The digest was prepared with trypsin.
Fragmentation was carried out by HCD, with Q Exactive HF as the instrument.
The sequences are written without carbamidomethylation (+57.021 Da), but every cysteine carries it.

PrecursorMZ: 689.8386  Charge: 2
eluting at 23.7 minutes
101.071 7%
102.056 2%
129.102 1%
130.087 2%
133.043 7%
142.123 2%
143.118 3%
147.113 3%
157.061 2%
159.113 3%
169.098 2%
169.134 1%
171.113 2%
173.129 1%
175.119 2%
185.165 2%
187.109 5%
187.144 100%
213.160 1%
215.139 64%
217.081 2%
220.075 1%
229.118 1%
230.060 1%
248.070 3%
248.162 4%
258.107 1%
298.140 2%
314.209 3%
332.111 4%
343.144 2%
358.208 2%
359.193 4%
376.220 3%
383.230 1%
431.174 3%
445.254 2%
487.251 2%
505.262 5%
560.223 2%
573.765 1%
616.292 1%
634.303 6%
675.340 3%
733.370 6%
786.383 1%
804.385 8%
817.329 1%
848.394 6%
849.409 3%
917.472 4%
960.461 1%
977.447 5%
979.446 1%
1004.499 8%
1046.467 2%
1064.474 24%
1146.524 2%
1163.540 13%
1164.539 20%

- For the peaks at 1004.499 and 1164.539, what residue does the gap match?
  Delta = 160.040; match: cysteine (C) with carbamidomethylation (residue mass 160.031).

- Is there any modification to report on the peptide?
  No modification to report.

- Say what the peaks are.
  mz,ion
187.144,a2+
215.139,b2+
1164.539,y10+
804.385,y7+
1004.499,y9+
133.043,Imm-C(cam)
917.472,y8+
675.340,y6+
248.070,internal CS
102.056,Imm-E
1146.524,y10-H2O+
445.254,y4+
175.119,y1+
220.075,internal CS-CO
230.060,internal CS-H2O
786.383,y7-H2O+
573.765,y10-H2O++

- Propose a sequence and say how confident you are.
  TICSIETENGVR
ID confidence: fairly high, 90%
Lower-ranked matches: none close

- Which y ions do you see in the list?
  y1, y4, y6, y7, y8, y9 and y10.

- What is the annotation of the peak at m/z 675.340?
  That peak, m/z 675.340, is y6+: the last 6 residues (TENGVR), charge 1+.